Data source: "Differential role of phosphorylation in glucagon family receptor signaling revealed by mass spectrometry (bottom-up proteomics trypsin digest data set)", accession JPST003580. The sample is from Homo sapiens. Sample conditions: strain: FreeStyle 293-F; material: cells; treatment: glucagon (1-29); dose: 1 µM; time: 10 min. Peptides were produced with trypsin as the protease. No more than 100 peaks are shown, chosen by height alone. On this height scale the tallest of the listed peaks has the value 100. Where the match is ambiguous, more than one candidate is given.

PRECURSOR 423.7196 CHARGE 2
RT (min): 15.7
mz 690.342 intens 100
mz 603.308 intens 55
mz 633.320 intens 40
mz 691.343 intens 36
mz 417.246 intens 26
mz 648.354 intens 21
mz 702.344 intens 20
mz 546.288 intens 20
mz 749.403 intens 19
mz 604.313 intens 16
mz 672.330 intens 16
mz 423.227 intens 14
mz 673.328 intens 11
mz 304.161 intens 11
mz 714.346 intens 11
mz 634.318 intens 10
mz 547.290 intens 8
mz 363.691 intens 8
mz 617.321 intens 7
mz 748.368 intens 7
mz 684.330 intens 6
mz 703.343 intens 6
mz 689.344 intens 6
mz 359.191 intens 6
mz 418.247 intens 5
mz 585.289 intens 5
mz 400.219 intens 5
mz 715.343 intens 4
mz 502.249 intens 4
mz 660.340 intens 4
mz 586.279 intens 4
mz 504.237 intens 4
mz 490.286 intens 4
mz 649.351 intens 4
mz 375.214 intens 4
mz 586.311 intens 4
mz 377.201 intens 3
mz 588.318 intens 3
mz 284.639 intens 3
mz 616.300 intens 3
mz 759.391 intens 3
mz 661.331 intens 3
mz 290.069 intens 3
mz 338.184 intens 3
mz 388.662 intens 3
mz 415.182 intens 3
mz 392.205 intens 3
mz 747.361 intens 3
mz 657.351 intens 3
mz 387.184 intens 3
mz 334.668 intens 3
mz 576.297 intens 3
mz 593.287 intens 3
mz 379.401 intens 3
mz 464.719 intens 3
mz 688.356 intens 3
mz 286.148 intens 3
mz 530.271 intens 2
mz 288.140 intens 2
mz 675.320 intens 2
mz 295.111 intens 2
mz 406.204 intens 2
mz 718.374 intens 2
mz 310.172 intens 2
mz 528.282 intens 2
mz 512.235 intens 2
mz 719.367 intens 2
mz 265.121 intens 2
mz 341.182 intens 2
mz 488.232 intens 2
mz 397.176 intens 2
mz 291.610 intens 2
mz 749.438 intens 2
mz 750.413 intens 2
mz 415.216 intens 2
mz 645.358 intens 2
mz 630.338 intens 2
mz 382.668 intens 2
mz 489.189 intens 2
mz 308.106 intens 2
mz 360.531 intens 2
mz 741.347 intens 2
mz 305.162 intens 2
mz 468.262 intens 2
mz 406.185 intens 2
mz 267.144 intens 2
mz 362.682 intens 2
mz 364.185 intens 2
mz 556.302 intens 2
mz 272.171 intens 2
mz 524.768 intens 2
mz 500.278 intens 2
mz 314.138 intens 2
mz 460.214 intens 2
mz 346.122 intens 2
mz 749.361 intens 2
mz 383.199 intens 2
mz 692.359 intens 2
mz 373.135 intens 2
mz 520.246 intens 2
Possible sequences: {"(cam)-VGSEIER": 0.75, "something unlisted": 0.25}
Neutral mass: 845.425 Da
Identified fragments: 690.342 is y6+; 633.320 is y5+; 691.343 is y6+ iso1; 417.246 is y3+; 546.288 is y4+; 304.161 is y2+; 634.318 is y5+ iso1; 547.290 is y4+ iso1; 418.247 is y3+ iso1; 400.219 is y3-NH3+; 616.300 is y5-NH3+; 387.184 is int GSEI; 286.148 is y2-H2O+; 528.282 is y4-H2O+; 305.162 is y2+ iso1